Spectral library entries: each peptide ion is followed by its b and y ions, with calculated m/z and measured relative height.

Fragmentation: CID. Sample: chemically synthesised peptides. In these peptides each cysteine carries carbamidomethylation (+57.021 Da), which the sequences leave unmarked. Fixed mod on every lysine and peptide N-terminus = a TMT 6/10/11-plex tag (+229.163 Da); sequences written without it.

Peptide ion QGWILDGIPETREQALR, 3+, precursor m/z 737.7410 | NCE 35
358.229	3.0 "b1"
415.250	2.0 "b2"
437.249	14.0 "y7++"
487.299	4.0 "y4"
550.296	6.0 "y9++"
601.330	5.0 "b3"
616.341	2.0 "y5"
635.349	100.0 "y11++"
692.863	2.0 "y12++"
714.414	7.0 "b4"
798.441	2.0 "b12++"
805.947	2.0 "y14++"
827.498	3.0 "b5"
862.962	4.0 "b13++"
926.991	2.0 "b14++"
927.497	10.0 "y16++"
942.525	39.0 "b6"
962.510	5.0 "b15++"
999.546	7.0 "b7"
1019.052	9.0 "b16++"
1099.585	2.0 "y9"
1112.630	4.0 "b8"
1269.691	2.0 "y11"
1338.725	2.0 "b10"

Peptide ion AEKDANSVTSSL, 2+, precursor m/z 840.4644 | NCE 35
301.207	4.0 "b1"
407.214	3.0 "y4"
430.250	9.0 "b2"
506.282	1.0 "y5"
544.311	28.0 "b6++"
587.827	65.0 "b7++"
593.314	1.0 "y6"
637.361	75.0 "b8++"
687.885	100.0 "b9++"
707.357	4.0 "y7"
731.401	70.0 "b10++"
774.917	52.0 "b11++"
778.394	11.0 "y8"
787.508	6.0 "b3"
902.535	53.0 "b4"
973.572	10.0 "b5"
1087.615	12.0 "b6"
1174.647	10.0 "b7"
1250.679	13.0 "y10"
1273.715	13.0 "b8"
1374.763	3.0 "b9"
1379.722	6.0 "y11"

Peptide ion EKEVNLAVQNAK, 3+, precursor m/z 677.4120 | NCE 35
359.213	1.0 "b1"
376.276	19.0 "y1"
423.260	5.0 "b3++"
447.313	8.0 "y2"
472.794	8.0 "b4++"
486.806	1.0 "y7++"
529.816	18.0 "b5++"
561.356	13.0 "y3"
586.358	33.0 "b6++"
621.877	100.0 "b7++"
657.883	4.0 "y10++"
689.414	12.0 "y4"
735.440	18.0 "b9++"
788.483	15.0 "y5"
792.461	11.0 "b10++"
827.980	11.0 "b11++"
836.512	4.0 "y11++"
859.520	8.0 "y6"
944.582	2.0 "b4"
972.604	1.0 "y7"
1058.625	1.0 "b5"
1086.647	2.0 "y8"
1171.709	1.0 "b6"
1242.746	2.0 "b7"
1341.814	2.0 "b8"

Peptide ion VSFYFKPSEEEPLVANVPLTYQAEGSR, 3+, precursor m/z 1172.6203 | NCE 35
416.271	3.0 "b2"
519.252	2.0 "y5"
561.283	1.0 "y10++"
563.339	4.0 "b3"
615.868	13.0 "b6++"
647.311	1.0 "y6"
707.910	2.0 "b8++"
726.402	5.0 "b4"
772.432	13.0 "b9++"
809.433	1.0 "y15++"
810.374	5.0 "y7"
836.953	10.0 "b10++"
857.960	3.0 "y16++"
873.471	3.0 "b5"
901.474	59.0 "b11++"
911.422	7.0 "y8"
950.001	16.0 "b12++"
1006.543	48.0 "b13++"
1024.506	3.0 "y9"
1056.077	36.0 "b14++"
1091.595	35.0 "b15++"
1121.559	100.0 "y10"
1143.566	2.0 "y21++"
1148.617	44.0 "b16++"
1198.151	50.0 "b17++"
1220.627	10.0 "y11"
1230.729	12.0 "b6"
1303.219	2.0 "b19++"
1322.195	5.0 "y22++"
1334.670	17.0 "y12"
1353.743	2.0 "b20++"
1395.729	2.0 "y23++"
1405.707	32.0 "y13"
1414.813	1.0 "b8"
1435.275	1.0 "b21++"
1477.261	7.0 "y24++"
1499.304	1.0 "b22++"
1504.775	10.0 "y14"
1534.823	1.0 "b23++"
1543.856	2.0 "b9"
1550.795	4.0 "y25++"
1594.311	16.0 "y26++"
1599.344	5.0 "b24++"
1617.859	2.0 "y15"
1671.371	6.0 "b26++"
1672.899	3.0 "b10"
1714.912	20.0 "y16"
1801.941	12.0 "b11"
1843.955	3.0 "y17"
1972.997	2.0 "y18"

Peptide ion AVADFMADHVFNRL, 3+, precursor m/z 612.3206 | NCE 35
288.203	3.1 "y2"
301.207	2.0 "b1"
393.224	40.8 "y6++"
400.276	5.1 "b2"
402.246	9.2 "y3"
450.738	9.2 "y7++"
471.313	6.1 "b3"
486.257	18.4 "y8++"
549.314	100.0 "y4"
551.777	10.2 "y9++"
586.340	87.7 "b4"
594.289	66.3 "b9++"
625.311	29.6 "y10++"
643.824	43.9 "b10++"
648.383	61.2 "y5"
717.358	13.3 "b11++"
718.343	4.1 "y12++"
733.408	51.0 "b5"
767.877	5.1 "y13++"
774.379	10.2 "b12++"
785.442	28.6 "y6"
864.449	14.3 "b6"
900.469	17.3 "y7"
935.486	12.2 "b7"
971.506	13.3 "y8"
1050.513	47.9 "b8"
1102.546	2.0 "y9"

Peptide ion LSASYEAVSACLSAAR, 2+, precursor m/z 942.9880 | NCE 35
317.193	2.7 "y3"
343.254	35.1 "b1"
404.225	5.4 "y4"
430.286	24.3 "b2"
467.742	10.8 "y9++"
501.323	32.4 "b3"
503.261	2.7 "y10++"
517.309	8.1 "y5"
588.355	40.6 "b4"
677.340	16.2 "y6"
692.830	10.8 "y13++"
728.348	5.4 "y14++"
748.377	24.3 "y7"
751.419	24.3 "b5"
771.865	16.2 "y15++"
835.409	86.5 "y8"
880.461	100.0 "b6"
951.498	54.1 "b7"
1005.515	72.9 "y10"
1050.567	64.8 "b8"
1134.557	48.7 "y11"
1137.599	16.2 "b9"
1208.636	18.9 "b10"
1297.620	40.6 "y12"
1368.667	5.4 "b11"
1384.653	70.3 "y13"
1455.690	37.8 "y14"
1481.751	5.4 "b12"
1542.722	83.8 "y15"
1568.783	10.8 "b13"
1710.857	18.9 "b15"

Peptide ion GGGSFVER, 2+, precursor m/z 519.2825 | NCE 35
175.119	43.0 "y1"
275.653	1.0 "y4++"
287.192	16.0 "b1"
304.162	5.0 "y2"
344.213	3.0 "b2"
376.190	5.0 "y7++"
401.235	5.0 "b3"
403.230	3.0 "y3"
488.267	27.0 "b4"
550.298	4.0 "y4"
635.335	80.0 "b5"
637.330	5.0 "y5"
694.352	5.0 "y6"
734.403	74.0 "b6"
751.373	10.0 "y7"
863.446	100.0 "b7"

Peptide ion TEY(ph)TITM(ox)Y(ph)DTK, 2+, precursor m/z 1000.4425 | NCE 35
331.218	1.0 "b1"
376.276	6.0 "y1"
460.260	5.0 "b2"
477.323	31.0 "y2"
592.350	3.0 "y3"
703.290	5.0 "b3"
804.338	4.0 "b4"
835.380	7.0 "y4"
917.422	11.0 "b5"
982.415	100.0 "y5"
1018.470	2.0 "b6"
1083.463	15.0 "y6"
1165.505	2.0 "b7"
1196.547	3.0 "y7"
1297.595	6.0 "y8"
1408.535	2.0 "b8"
1523.562	13.0 "b9"
1540.625	2.0 "y9"